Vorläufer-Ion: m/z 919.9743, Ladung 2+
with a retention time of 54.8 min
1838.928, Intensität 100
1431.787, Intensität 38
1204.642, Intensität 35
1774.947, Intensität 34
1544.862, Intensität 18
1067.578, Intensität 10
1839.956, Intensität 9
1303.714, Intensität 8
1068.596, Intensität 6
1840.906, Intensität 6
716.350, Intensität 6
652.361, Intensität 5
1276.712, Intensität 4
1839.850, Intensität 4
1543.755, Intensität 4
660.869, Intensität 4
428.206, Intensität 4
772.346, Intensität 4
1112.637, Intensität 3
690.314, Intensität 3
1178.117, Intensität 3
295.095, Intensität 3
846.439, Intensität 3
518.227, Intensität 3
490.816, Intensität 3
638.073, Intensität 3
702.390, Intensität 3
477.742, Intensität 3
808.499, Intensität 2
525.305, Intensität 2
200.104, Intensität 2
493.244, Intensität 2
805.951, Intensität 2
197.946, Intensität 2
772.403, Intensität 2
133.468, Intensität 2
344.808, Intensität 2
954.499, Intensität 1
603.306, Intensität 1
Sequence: LDRDVLNQLHVQLM[Oxidation]E - near certain, 99%
Share of listed intensity explained: 36% | Taxon: Homo sapiens | Neutral mass: 1837.934 Da
What each peak is: 295.095 = y2 | 518.227 = y4-H2O | 652.361 = b11²⁺ | 846.439 = b14²⁺ | 954.499 = b8 | 1067.578 = b9 | 1204.642 = b10 | 1303.714 = b11 | 1431.787 = b12 | 1544.862 = b13

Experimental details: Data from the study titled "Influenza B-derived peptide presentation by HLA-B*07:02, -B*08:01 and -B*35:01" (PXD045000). Material from Homo sapiens was analysed. Cryomilled cell lysis, HLA-I immunoaffinity purification with W6/32, acid elution, RP-HPLC fractionation pooled into 9 pools, iRT peptides spiked; DDA LC-MS/MS on Q Exactive Plus. The spectra come from peptides that were not subjected to protease digestion.